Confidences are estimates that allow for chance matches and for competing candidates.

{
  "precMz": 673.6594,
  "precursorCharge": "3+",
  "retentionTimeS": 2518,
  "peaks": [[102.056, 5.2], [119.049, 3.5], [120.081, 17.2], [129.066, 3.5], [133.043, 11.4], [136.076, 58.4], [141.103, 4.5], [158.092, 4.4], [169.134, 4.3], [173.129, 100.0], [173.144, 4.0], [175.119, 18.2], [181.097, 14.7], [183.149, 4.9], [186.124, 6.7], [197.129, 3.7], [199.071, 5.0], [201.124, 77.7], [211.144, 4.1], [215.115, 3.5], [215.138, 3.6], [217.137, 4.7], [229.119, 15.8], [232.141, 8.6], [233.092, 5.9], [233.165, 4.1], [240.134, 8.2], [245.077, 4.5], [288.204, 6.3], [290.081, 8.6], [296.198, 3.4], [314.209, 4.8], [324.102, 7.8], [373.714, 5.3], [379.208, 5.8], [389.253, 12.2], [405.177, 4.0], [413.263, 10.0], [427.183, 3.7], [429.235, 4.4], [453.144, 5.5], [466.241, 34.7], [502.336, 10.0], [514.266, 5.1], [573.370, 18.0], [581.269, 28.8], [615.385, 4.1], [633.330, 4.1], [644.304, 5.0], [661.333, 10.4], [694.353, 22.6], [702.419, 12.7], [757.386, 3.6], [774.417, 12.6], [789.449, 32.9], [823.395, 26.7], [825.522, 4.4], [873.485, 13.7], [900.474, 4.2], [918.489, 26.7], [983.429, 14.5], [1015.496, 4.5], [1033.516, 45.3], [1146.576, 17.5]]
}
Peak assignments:
175.119	y1 +R
232.141	y2 +G
379.208	y3 +F
466.241	y4 +S
581.269	y5 +D
694.353	y6 +I
823.395	y7 +E
983.429	y8 +C(cam)
129.066	b1 +(cam)-A
514.266	b4 +KEQ
661.333	b5 +F
774.417	b6 +L
873.485	b7 +V
158.092	y1-NH3
215.115	y2-NH3
240.134	b2-NH3
120.081	b2-H2O 2+
644.304	b5-NH3
757.386	b6-NH3
405.177	internal EQF
453.144	internal YC(cam)E
102.056	immonium E
133.043	immonium C(cam)
136.076	immonium Y
Plausible peptides:
#1 (cam)-AKEQFLVYC(cam)EIDSFGR (prob. 55%)
#2 AK(cam)EQFLVYC(cam)EIDSFGR (prob. 35%)
Localization is not certain.
Neutral mass: 2017.956 Da

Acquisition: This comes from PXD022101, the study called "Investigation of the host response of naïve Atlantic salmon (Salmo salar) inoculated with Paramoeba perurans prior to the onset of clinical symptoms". The origin of the sample is Salmo salar. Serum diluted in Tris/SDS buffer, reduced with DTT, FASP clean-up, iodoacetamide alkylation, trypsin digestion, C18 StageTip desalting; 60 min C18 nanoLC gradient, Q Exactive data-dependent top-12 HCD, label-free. Experimental condition: material: blood serum. Protease for the digest: trypsin. The mass spectrometer used was Q Exactive, with HCD as the fragmentation method.